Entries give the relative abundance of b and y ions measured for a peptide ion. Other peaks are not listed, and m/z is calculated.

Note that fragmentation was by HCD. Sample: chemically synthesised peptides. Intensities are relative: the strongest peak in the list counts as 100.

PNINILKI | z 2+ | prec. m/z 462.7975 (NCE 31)
132.102|21 <y1>,
212.103|100 <b2>,
260.197|82 <y2>,
325.187|44 <b3>,
373.281|17 <y3>,
439.230|73 <b4>,
486.365|9 <y4>,
552.314|71 <b5>,
600.408|23 <y5>,
665.398|18 <b6>,
713.492|21 <y6>,
793.493|4 <b7>,
827.535|36 <y7>

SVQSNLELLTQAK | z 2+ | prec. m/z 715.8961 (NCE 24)
147.113|9 <y1>,
187.108|47 <b2>,
218.150|19 <y2>,
315.166|45 <b3>,
346.208|19 <y3>,
402.198|11 <b4>,
447.256|70 <y4>,
516.241|6 <b5>,
560.340|43 <y5>,
622.846|100 <y11++>,
629.325|19 <b6>,
672.380|3 <y12++>,
673.424|54 <y6>,
758.368|5 <b7>,
802.467|82 <y7>,
871.452|5 <b8>,
915.551|41 <y8>,
984.536|6 <b9>,
1029.594|35 <y9>,
1085.584|2 <b10>,
1116.626|92 <y10>,
1213.642|1 <b11>,
1244.684|36 <y11>,
1284.679|2 <b12>

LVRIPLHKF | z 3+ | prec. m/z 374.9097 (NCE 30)
166.086|12 <y1>,
185.134|20 <b3++>,
213.160|7 <b2>,
216.124|10 <y3++>,
241.676|12 <b4++>,
290.202|32 <b5++>,
294.181|81 <y2>,
321.192|11 <y5++>,
369.261|87 <b3>,
415.274|3 <b7++>,
431.240|67 <y3>,
455.785|24 <y7++>,
479.321|9 <b8++>,
482.345|100 <b4>,
505.319|83 <y8++>,
544.324|13 <y4>,
579.398|41 <b5>,
641.377|21 <y5>,
692.482|23 <b6>,
754.461|2 <y6>,
829.541|6 <b7>

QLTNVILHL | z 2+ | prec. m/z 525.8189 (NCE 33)
132.102|10 <y1>,
242.150|12 <b2>,
269.161|100 <y2>,
343.198|2 <b3>,
382.245|42 <y3>,
460.272|8 <b8++>,
495.329|32 <y4>,
594.397|17 <y5>,
708.440|14 <y6>,
809.488|33 <y7>,
922.572|4 <y8>

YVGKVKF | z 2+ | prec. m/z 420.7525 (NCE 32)
166.086|28 <y1>,
263.139|15 <b2>,
289.687|3 <y5++>,
294.181|57 <y2>,
320.160|1 <b3>,
339.221|9 <y6++>,
393.250|21 <y3>,
448.255|4 <b4>,
521.345|5 <y4>,
547.324|9 <b5>,
578.366|100 <y5>,
677.434|33 <y6>

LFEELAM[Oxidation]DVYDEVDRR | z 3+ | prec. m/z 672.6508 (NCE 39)
166.114|15 <y2++>,
175.119|74 <y1>,
261.160|46 <b2>,
273.161|4 <y4++>,
331.220|92 <y2>,
337.683|31 <y5++>,
390.202|8 <b3>,
395.196|5 <y6++>,
446.247|1 <y3>,
476.728|15 <y7++>,
519.245|6 <b4>,
526.262|100 <y8++>,
545.315|6 <y4>,
583.775|23 <y9++>,
632.329|3 <b5>,
674.358|21 <y5>,
692.812|11 <y11++>,
749.354|9 <y12++>,
789.385|5 <y6>,
813.875|8 <y13++>,
878.396|12 <y14++>,
951.931|3 <y15++>,
952.448|8 <y7>,
1051.517|5 <y8>,
1166.544|4 <y9>

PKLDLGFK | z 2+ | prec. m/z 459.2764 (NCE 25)
147.113|9 <y1>,
226.155|30 <b2>,
294.181|5 <y2>,
339.239|6 <b3>,
351.203|5 <y3>,
410.750|21 <y7++>,
454.266|18 <b4>,
464.287|35 <y4>,
567.350|3 <b5>,
579.314|16 <y5>,
624.372|3 <b6>,
692.398|100 <y6>,
771.440|11 <b7>,
820.493|38 <y7>

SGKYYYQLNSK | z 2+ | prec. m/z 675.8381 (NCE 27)
147.113|9 <y1>,
234.145|22 <y2>,
273.156|41 <b3>,
348.188|28 <y3>,
436.219|75 <b4>,
461.272|22 <y4>,
589.330|22 <y5>,
599.282|31 <b5>,
603.811|50 <y9++>,
632.322|16 <y10++>,
752.394|62 <y6>,
762.346|12 <b6>,
890.404|9 <b7>,
915.457|94 <y7>,
1003.488|9 <b8>,
1078.520|100 <y8>,
1117.531|6 <b9>

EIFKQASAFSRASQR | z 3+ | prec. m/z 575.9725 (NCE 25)
540.781|40 <y10++>,
604.810|100 <y11++>,
668.858|40 <y12++>,
742.392|80 <y13++>

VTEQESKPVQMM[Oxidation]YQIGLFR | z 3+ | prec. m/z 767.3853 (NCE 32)
175.119|36 <y1>,
201.123|48 <b2>,
322.187|22 <y2>,
435.271|10 <y3>,
458.225|8 <b4>,
492.293|100 <y4>,
563.791|5 <b10++>,
587.267|5 <b5>,
587.791|5 <y9++>,
605.377|74 <y5>,
733.436|60 <y6>,
749.881|29 <y12++>,
802.394|8 <b7>,
813.928|8 <y13++>,
857.444|14 <y14++>,
896.499|93 <y7>,
899.447|6 <b8>,
921.966|11 <y15++>,
985.995|7 <y16++>,
998.515|7 <b9>,
1043.534|32 <y8>,
1050.516|11 <y17++>,
1101.040|6 <y18++>,
1126.574|6 <b10>,
1174.575|26 <y9>,
1257.614|5 <b11>,
1302.633|16 <y10>,
1498.755|51 <y12>

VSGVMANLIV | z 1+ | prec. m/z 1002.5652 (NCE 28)
231.170|3 <y2>,
244.129|8 <b3>,
343.198|13 <b4>,
474.238|11 <b5>,
545.275|21 <b6>,
659.318|30 <b7>,
772.402|100 <b8>,
885.486|28 <b9>

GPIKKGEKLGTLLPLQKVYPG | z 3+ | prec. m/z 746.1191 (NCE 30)
155.081|15 <b2>,
173.092|100 <y2>,
268.166|10 <b3>,
336.155|20 <y3>,
396.261|4 <b4>,
419.761|3 <b8++>,
451.261|17 <y8++>,
476.303|8 <b9++>,
504.814|3 <b10++>,
507.803|1 <y9++>,
524.355|5 <b5>,
555.338|9 <b11++>,
563.319|3 <y5>,
581.377|2 <b6>,
611.880|32 <b12++>,
668.422|66 <b13++>,
691.377|4 <y6>,
710.420|5 <b7>,
716.948|2 <b14++>,
773.490|7 <b15++>,
804.461|2 <y7>,
828.490|2 <y15++>,
837.519|15 <b16++>,
838.515|6 <b8>,
857.001|1 <y16++>,
901.514|29 <y8>,
951.101|16 <b18++>,
951.599|23 <b9>,
1014.598|5 <y9>,
1032.633|23 <b19++>,
1109.668|2 <b11>,
1222.752|2 <b12>,
1335.836|10 <b13>

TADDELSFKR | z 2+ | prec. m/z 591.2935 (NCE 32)
173.092|40 <b2>,
175.119|25 <y1>,
288.119|12 <b3>,
303.214|6 <y2>,
390.224|3 <y6++>,
403.146|12 <b4>,
447.738|11 <y7++>,
450.282|14 <y3>,
505.251|21 <y8++>,
532.189|5 <b5>,
537.314|50 <y4>,
540.770|21 <y9++>,
650.398|45 <y5>,
779.441|33 <y6>,
894.468|40 <y7>,
1009.495|100 <y8>,
1080.532|12 <y9>